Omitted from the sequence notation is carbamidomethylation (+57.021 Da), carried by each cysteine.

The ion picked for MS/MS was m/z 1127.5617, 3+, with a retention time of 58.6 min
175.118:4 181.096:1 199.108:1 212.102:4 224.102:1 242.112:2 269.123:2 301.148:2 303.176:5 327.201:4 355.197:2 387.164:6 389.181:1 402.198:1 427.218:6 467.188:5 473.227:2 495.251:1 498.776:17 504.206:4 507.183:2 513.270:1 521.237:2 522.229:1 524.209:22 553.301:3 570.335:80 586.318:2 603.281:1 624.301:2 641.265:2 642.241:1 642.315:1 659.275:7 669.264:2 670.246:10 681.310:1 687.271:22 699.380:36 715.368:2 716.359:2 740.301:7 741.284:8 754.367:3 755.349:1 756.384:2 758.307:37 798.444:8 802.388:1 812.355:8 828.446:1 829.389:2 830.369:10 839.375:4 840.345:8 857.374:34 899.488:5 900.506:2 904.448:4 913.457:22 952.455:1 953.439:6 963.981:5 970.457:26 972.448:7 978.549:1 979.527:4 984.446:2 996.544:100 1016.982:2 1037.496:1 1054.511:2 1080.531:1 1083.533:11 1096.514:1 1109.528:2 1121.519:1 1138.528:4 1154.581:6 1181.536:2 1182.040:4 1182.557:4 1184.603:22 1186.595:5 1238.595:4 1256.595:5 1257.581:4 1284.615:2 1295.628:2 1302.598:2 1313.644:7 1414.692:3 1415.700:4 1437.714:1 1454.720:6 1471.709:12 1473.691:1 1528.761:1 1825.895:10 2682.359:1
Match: [Gln->pyro-Glu]-QGSPNGYAVLLATQATPSGLGTEGMPTVEPGLQR
Reliability: high
Modified residues: cyclisation to pyroglutamate on the N-terminus | Chemical formula: C146H234N40O50S | Precursor error: -2.5 ppm | Taxon: Homo sapiens | Observed mass: 3379.663 Da | Stretches of unproven order: Q1-N5, T13-A15, P17-L20, G24-M25, P30-L32
Matched peaks: {"y(1)": 175.118, "y(2)": 303.176, "y(5)": 570.335, "y(6)": 699.380, "y(7)": 798.444, "y(8)": 899.488, "y(9)": 996.544, "y(9)^2+": 498.776, "y(11)": 1184.603, "y(12)": 1313.644, "y(13)": 1414.692, "y(14)": 1471.709, "y(18)": 1825.895, "y(18)^2+": 913.457, "y(19)^2+": 963.981, "b(5)": 467.188, "b(6)": 524.209, "b(7)": 687.271, "b(8)": 758.307, "b(9)": 857.374, "b(10)": 970.457, "b(11)": 1083.533, "b(12)": 1154.581, "b(15)": 1454.720, "y(5)-17": 553.301, "y(9)-17": 979.527, "y(12)-18": 1295.628, "y(18)-18^2+": 904.448, "y(21)-18^2+": 1054.511, "b(6)-17": 507.183, "b(7)-18": 669.264, "b(7)-17": 670.246, "b(8)-18": 740.301, "b(8)-17": 741.284, "b(9)-17": 840.345, "b(10)-18": 952.455, "b(10)-17": 953.439, "b(13)-17": 1238.595, "a(7)": 659.275, "internal TP-18": 181.096, "internal TP": 199.108, "internal PN": 212.102, "internal GSP-18": 224.102, "internal GSP": 242.112, "internal PNG": 269.123, "internal ATQ": 301.148, "internal PSGL": 355.197, "internal TQAT": 402.198, "internal PTVE": 427.218, "y(13) isotope": 1415.700}

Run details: Sampled organism(s): Homo sapiens. Protease for the digest: trypsin. Which fragmentation method? HCD.